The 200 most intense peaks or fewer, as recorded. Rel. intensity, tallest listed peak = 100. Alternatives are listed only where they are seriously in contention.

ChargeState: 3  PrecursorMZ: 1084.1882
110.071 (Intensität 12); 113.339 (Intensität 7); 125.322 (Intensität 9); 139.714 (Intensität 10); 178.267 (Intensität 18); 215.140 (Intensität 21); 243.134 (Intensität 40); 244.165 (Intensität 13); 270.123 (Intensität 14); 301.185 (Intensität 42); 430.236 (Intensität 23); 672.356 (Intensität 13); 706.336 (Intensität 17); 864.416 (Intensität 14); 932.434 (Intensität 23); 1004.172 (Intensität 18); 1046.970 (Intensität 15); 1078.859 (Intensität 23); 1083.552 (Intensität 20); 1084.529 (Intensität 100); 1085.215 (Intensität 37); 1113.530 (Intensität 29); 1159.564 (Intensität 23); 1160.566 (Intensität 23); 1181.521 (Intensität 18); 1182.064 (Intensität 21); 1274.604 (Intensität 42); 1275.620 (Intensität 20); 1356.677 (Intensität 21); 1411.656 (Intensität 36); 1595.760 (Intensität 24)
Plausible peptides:
1. LELGQGQYHSIEHYALHDNIMEEIEGPK (confidence 0.90)
PTMs: none | Calculated mass: 3249.5401 Da | Intensity explained: 51% | Backbone bonds with an ion: 11 of 27 | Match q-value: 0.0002 | Measured neutral mass: 3249.543 Da | Stretches of unproven order: L1-E2, L3-S10, I11-Y14, A15-L16, N19-I20, M21-E22, E23-I24, P27-K28
Interpreted peaks:
110.071 → imm(H)
215.140 → a2
243.134 → b2
244.165 → y2
301.185 → y3
430.236 → y4
672.356 → y6
706.336 → y12^2
932.434 → y8
1113.530 → b10
1159.564 → y10
1160.566 → y10 M+1
1274.604 → y11
1411.656 → y12
1595.760 → y14

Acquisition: The sample: organism: Saccharomyces cerevisiae. Digestion: trypsin. Fragment ions were generated by HCD.